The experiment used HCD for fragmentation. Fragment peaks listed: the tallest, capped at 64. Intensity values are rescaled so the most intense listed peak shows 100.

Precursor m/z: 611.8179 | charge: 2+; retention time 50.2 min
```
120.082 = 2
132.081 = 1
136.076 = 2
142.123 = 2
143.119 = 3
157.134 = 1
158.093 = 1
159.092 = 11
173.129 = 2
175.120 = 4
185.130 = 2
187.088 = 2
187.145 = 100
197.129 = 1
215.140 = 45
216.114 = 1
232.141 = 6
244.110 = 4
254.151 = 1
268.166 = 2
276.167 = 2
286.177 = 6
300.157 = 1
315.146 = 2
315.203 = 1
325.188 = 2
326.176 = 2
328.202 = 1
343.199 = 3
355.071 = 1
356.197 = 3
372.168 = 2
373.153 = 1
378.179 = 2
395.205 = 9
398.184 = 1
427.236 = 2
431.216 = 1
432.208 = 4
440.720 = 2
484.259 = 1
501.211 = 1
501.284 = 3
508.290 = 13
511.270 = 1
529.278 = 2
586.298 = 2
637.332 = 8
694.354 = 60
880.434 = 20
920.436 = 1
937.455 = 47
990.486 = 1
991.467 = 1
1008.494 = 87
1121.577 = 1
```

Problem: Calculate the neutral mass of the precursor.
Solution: The m/z less the proton mass (1.00728), all multiplied by 2, is 1221.621 Da.

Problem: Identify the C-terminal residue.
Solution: That is arginine (R).

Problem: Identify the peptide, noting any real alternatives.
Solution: TLAGWGELYGR
Chance of being right: 99%

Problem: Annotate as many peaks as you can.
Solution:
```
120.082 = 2 ?
132.081 = 1 ?
136.076 = 2 imm(Y)
142.123 = 2 ?
143.119 = 3 ?
157.134 = 1 internal LA-CO
158.093 = 1 y1-NH3
159.092 = 11 imm(W)
173.129 = 2 ?
175.120 = 4 y1
185.130 = 2 internal LA
187.088 = 2 ?
187.145 = 100 a2
197.129 = 1 b2-H2O
215.140 = 45 b2
216.114 = 1 internal GW-CO
232.141 = 6 y2
244.110 = 4 internal GW
254.151 = 1 ?
268.166 = 2 b3-H2O
276.167 = 2 ?
286.177 = 6 b3
300.157 = 1 internal GEL
315.146 = 2 internal AGW
315.203 = 1 a4
325.188 = 2 b4-H2O
326.176 = 2 ?
328.202 = 1 ?
343.199 = 3 b4
355.071 = 1 ?
356.197 = 3 ?
372.168 = 2 internal AGWG
373.153 = 1 internal WGE
378.179 = 2 y3-NH3
395.205 = 9 y3
398.184 = 1 ?
427.236 = 2 ?
431.216 = 1 ?
432.208 = 4 y7-NH3++
440.720 = 2 y7++
484.259 = 1 ?
501.211 = 1 ?
501.284 = 3 a5
508.290 = 13 y4
511.270 = 1 b5-H2O
529.278 = 2 b5
586.298 = 2 b6
637.332 = 8 y5
694.354 = 60 y6
880.434 = 20 y7
920.436 = 1 y8-NH3
937.455 = 47 y8
990.486 = 1 y9-H2O
991.467 = 1 y9-NH3
1008.494 = 87 y9
1121.577 = 1 y10
```

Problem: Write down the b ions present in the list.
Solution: b2, b3, b4, b5 and b6.

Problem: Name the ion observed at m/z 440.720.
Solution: The ion observed at m/z 440.720 is y7++. It represents the last 7 residues (WGELYGR), charge 2+.